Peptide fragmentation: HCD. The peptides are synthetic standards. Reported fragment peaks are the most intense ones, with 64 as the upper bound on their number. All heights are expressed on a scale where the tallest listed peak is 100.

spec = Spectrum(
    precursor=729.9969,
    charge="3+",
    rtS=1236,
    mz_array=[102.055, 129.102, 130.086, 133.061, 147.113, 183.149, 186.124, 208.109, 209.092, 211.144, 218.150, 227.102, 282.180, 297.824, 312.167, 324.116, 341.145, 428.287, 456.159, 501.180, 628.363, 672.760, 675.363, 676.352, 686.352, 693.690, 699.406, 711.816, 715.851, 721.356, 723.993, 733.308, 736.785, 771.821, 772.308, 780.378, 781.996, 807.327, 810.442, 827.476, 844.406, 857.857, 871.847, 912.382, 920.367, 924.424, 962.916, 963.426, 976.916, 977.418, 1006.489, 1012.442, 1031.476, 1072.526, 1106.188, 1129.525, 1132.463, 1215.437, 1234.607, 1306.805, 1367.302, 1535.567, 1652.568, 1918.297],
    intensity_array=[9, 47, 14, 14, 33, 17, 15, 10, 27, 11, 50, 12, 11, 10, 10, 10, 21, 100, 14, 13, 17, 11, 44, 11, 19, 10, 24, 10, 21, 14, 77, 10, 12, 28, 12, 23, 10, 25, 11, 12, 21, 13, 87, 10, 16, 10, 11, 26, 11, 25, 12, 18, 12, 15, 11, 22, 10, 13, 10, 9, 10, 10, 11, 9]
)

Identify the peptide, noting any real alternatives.
* QPDC[Carbamidomethyl]QEC[Carbamidomethyl]RGTEQAAEPLAK | 0.99

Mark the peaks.
147.113 (y1 +K), 218.150 (y2 +A), 428.287 (y4 +PL), 628.363 (y6 +AE), 699.406 (y7 +A), 715.851 (y13++), 780.378 (y14++ +E), 844.406 (y15++ +Q), 924.424 (y16++ +C[Carbamidomethyl]), 341.145 (b3 +QPD), 501.180 (b4 +C[Carbamidomethyl]), 129.102 (y1-H2O), 130.086 (y1-NH3), 810.442 (y8-NH3), 208.109 (b2-H2O), 209.092 (b2-NH3), 324.116 (b3-NH3), 736.785 (b12-NH3++), 807.327 (b14-H2O++), 871.847 (b15-H2O++), 920.367 (b16-H2O++), 976.916 (b17-H2O++), 977.418 (b17-NH3++), 1012.442 (b18-H2O++), 723.993 (parent-H2O+++), 183.149 (int PL-CO), 211.144 (int PL), 227.102 (int EP), 282.180 (int PLA), 102.055 (immonium E)